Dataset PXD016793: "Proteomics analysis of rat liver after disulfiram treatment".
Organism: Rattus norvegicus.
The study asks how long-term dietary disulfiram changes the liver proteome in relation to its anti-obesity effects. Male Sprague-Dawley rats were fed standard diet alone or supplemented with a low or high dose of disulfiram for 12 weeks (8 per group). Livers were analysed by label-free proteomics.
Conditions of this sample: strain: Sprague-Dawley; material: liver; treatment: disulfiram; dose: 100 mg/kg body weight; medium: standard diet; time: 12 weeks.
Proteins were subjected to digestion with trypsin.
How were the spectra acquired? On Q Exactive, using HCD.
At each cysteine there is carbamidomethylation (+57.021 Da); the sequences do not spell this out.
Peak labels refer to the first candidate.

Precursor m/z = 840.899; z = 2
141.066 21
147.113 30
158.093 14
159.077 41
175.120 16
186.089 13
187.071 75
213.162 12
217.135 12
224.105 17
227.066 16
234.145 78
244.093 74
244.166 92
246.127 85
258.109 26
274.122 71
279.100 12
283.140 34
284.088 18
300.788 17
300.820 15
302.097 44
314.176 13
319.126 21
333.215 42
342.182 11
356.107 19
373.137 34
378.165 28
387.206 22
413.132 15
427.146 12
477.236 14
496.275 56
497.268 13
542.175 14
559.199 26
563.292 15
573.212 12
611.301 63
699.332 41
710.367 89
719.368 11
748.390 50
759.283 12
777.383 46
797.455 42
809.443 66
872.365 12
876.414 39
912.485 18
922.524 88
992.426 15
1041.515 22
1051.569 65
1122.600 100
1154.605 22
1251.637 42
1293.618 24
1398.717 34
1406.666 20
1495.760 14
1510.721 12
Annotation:
147.11  y1 +K
234.15  y2 +S
333.22  y3 +V
496.28  y4 +Y
611.30  y5 +D
710.37  y6 +V
809.44  y7 +V
922.52  y8 +L
1051.57  y9 +E
1122.60  y10 +A
1251.64  y11 +E
187.07  b2 +GE
302.10  b3 +D
559.20  b5 +QE
759.28  b7 +AE
872.37  b8 +L
284.09  b3-H2O
413.13  b4-NH3
542.18  b5-NH3
159.08  a2
213.16  internal LV
244.09  internal DQ
258.11  internal QE
279.10  internal DY
373.14  internal EDQ
378.17  internal VDY
477.24  internal VVDY
Peptide call: GEDQEAELVVDYVSK
Estimated probability: 99%
Next best: -
Modified residues: none
Formula: C72H113N17O29
Intensity explained: 55%
Bond coverage: 13 of 14
Precursor neutral mass: 1679.783 Da
Order not shown by the fragments: G1-E2
Probably co-isolated: NAPPFLEDPNQLTPK (2+, m/z 840.93): b2 186.09, y2 244.17, b3 283.14, y7 797.46, y9 1041.52, y10 1154.61, y12 1398.72